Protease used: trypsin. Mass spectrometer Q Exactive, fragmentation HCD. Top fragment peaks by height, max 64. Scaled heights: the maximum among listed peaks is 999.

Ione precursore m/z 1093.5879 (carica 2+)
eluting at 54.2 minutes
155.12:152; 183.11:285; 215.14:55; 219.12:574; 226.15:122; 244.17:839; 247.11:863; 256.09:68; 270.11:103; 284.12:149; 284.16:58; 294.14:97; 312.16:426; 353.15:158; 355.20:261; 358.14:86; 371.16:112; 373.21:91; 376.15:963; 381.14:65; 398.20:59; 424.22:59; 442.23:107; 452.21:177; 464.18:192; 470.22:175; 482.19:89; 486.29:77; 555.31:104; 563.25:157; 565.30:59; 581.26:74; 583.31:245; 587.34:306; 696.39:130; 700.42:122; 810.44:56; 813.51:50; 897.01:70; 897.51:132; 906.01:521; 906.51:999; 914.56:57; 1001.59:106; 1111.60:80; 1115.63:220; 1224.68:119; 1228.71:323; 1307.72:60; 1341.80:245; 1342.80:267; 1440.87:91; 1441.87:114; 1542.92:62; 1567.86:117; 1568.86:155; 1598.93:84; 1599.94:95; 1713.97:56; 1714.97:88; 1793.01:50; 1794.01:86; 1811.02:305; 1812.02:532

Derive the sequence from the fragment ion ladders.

The 2+ precursor ion, m/z 1093.5879, has neutral mass 2185.161 Da.

y ions in order from the C-terminus, measured from water plus a proton (19.018):
y2 244.17: +225.15 = possibly K + P
y3 373.21: +129.04 = E
y4 486.29: +113.08 = L/I
y5 587.34: +101.05 = T
y6 700.42: +113.08 = L/I
y7 813.51: +113.09 = L/I
y8 914.56: +101.05 = T
y9 1001.59: +87.03 = S
y10 1115.63: +114.04 = N
y11 1228.71: +113.08 = L/I
y12 1341.80: +113.09 = L/I
y13 1440.87: +99.07 = V
y15 1598.93: +158.06 = possibly A + S, or G + T
y16 1713.97: +115.04 = a mass that would fit D
y17 1811.02: +97.05 = P
Step from the last y ion to MH+: 375.15 = a gap of unknown composition

b ladder from the N-terminus, baseline proton = 1.007:
b2 247.11: +246.10 = possibly M(+15.99) + V
b3 376.15: +129.04 = E

From these steps alone: <gap 246.10>EP<gap 115.04><gap 158.06>VLLNSTLLTLE<gap 225.15>. Mass does not tell L from I, so L stands for either.

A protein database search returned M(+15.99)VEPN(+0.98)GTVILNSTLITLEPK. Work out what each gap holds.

246.10 Da is M(+15.99)V, whose residues add up to 246.104.
115.04 Da is N(+0.98), whose residues add up to 115.027.
158.06 Da is GT, whose residues add up to 158.069.
225.15 Da is PK, whose residues add up to 225.148.
The whole peptide comes to 2185.155 Da, against 2185.161 measured.

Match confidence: confident, 98%
Ions assigned:
183.11,b2-CH4SO
215.14,TL internal
219.12,a2
226.15,y2-H2O
244.17,y2
247.11,b2
270.11,PN(+0.98)G internal
312.16,b3-CH4SO
355.20,y3-H2O
358.14,b3-H2O
371.16,PN(+0.98)GT internal
373.21,y3
376.15,b3
470.22,PN(+0.98)GTV internal
486.29,y4
581.26,b6-CH4SO
583.31,PN(+0.98)GTVI internal
587.34,y5
700.42,y6
813.51,y7
897.01,y17-H2O^2+
897.51,y17-H2O^2+ 13C
906.01,y17^2+
906.51,y17^2+ 13C
914.56,y8
1001.59,y9
1115.63,y10
1228.71,y11
1341.80,y12
1342.80,y12 13C
1440.87,y13
1441.87,y13 13C
1598.93,y15
1599.94,y15 13C
1713.97,y16
1714.97,y16 13C
1793.01,y17-H2O
1794.01,y17-H2O 13C
1811.02,y17
1812.02,y17 13C